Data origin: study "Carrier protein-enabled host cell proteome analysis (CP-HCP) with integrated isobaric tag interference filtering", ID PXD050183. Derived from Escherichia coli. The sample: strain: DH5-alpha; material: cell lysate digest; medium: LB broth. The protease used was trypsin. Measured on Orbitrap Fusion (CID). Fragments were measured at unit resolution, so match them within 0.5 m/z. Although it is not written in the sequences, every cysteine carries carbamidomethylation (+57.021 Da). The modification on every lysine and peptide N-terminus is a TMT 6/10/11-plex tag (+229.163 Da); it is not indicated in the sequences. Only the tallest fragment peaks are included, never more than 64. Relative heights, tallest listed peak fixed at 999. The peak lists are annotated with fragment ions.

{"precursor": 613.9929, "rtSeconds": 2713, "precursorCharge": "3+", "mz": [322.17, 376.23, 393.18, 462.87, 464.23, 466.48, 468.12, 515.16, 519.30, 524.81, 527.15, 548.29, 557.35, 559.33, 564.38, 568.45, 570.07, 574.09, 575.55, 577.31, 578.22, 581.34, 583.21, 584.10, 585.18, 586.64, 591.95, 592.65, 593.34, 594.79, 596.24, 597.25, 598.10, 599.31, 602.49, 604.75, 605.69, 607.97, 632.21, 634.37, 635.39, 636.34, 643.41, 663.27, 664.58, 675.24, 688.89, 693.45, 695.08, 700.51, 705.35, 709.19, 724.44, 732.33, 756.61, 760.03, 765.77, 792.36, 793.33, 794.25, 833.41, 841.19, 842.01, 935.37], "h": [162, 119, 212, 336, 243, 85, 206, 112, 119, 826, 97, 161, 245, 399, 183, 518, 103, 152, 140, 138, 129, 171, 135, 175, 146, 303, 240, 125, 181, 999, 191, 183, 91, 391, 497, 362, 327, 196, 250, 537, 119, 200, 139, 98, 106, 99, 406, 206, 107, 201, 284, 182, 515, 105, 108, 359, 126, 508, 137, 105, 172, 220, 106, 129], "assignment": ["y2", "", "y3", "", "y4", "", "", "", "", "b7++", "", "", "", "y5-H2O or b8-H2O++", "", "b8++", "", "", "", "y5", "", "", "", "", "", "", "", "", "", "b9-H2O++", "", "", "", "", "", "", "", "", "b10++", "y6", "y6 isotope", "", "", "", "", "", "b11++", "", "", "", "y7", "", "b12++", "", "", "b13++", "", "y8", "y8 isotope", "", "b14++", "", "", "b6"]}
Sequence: GNYEQNLSAGIAAFR
Estimated confidence: 99%
Alternative assignments: nothing close
Mods: only the fixed ones
Chemical formula: C78[13C]4H127N22[15N]O25
Calculated mass: 1838.9478 Da
Precursor error: +4.9 ppm
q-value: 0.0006
Protein: sn-glycerol-3-phosphate-binding periplasmic protein UgpB (ugpB, P0AG81)
Position in protein: 63-77
Protein's organism: Escherichia coli
Precursor neutral mass: 1838.957 Da
Order taken from the database: G1-N6